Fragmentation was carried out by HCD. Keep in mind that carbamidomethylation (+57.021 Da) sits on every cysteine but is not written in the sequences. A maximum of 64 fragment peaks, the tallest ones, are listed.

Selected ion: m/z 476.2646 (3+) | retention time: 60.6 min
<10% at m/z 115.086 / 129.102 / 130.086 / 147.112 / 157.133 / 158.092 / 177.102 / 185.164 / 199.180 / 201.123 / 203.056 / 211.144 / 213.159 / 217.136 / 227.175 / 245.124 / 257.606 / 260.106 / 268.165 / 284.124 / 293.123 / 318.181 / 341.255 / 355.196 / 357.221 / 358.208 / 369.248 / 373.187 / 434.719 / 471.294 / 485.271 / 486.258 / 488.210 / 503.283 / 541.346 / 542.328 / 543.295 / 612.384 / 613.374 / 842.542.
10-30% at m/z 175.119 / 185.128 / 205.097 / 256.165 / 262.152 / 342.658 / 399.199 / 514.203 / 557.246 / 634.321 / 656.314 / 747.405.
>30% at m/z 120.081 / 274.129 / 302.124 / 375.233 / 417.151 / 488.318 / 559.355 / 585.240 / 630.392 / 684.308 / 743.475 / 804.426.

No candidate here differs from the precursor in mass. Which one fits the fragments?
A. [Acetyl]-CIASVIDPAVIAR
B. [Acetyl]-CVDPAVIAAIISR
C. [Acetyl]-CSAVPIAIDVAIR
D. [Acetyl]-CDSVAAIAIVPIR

Option B. The b and y ion matches total 1 for A, 12 for B, 2 for C and 1 for D.

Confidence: highly likely, 90%
Assigned peaks: int(IA-CO) (157.133), y1-NH3 (158.092), y1 (175.119), int(IA) (185.128), int(VI-CO) (185.164), int(II-CO) (199.180), int(IS) (201.123), int(VI) (213.159), int(II) (227.175), y2-NH3 (245.124), int(IAA) (256.165), y2 (262.152), int(PAV) (268.165), int(DPA) (284.124), y3-H2O (357.221), y3-NH3 (358.208), int(IAAI) (369.248), y3 (375.233), b3 (417.151), y4-NH3 (471.294), y4 (488.318), b4 (514.203), y5-H2O (541.346), y5-NH3 (542.328), y5 (559.355), b5 (585.240), y6-H2O (612.384), y6-NH3 (613.374), y6 (630.392), b6 (684.308), y7 (743.475), y8 (842.542)